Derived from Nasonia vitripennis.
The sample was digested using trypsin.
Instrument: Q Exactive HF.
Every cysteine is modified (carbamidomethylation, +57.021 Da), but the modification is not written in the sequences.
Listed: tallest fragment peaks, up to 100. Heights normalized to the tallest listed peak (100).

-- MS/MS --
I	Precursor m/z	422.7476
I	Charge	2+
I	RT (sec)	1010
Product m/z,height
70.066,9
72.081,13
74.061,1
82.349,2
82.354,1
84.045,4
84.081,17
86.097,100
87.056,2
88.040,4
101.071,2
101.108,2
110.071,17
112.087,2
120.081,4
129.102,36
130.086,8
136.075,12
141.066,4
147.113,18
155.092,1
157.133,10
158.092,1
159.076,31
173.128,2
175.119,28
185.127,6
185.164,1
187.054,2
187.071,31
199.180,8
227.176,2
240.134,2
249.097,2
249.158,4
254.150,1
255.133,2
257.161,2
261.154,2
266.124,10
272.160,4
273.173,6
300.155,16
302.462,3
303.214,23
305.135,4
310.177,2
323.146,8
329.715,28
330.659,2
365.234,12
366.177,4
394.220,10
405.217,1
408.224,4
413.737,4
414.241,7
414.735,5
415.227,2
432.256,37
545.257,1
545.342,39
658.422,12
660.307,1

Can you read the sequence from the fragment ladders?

The precursor m/z of 422.7476 at charge 2+ translates to a neutral mass of 843.481 Da.

y ladder, starting at 19.018 for water plus a proton, read from the C-terminus:
y1 175.119: +156.101 = R
y2 303.214: +128.095 = K
y3 432.256: +129.042 = E
y4 545.342: +113.086 = L/I
y5 658.422: +113.080 = L/I
From the last y ion to the whole peptide (MH+): 186.07 = a gap that fits W, or A + D, or E + G (order open)

b ions: N-terminus first, starting mass one proton (1.007):
b 187.071: +186.064 = a gap that fits W, or A + D, or E + G (order open)
b 300.155: +113.084 = L/I

These singly charged ions give only part of the sequence: [186.064]LLEKR. Mass does not tell L from I, so L stands for either.

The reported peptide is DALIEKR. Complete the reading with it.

186.064 Da is DA, whose residues add up to 186.064.
The peptide's calculated mass is 843.481 Da.

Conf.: high, 99%
Peak assignments: immonium L/I 86.097; y4 545.342; y3 432.256; b2 187.071; a2 159.076; y5++ 329.715; y1 175.119; y2 303.214; immonium K-NH3 84.081; b3 300.155; y6++ 365.234; y5 658.422; internal AL-CO 157.133; internal LI-CO 199.180; internal AL 185.127; y4++ 273.173; a1 88.040; immonium E-H2O 84.045; a3 272.160; immonium R-NH3 112.087; immonium K 101.108; internal LI 227.176; y3-NH3 415.227; y1-NH3 158.092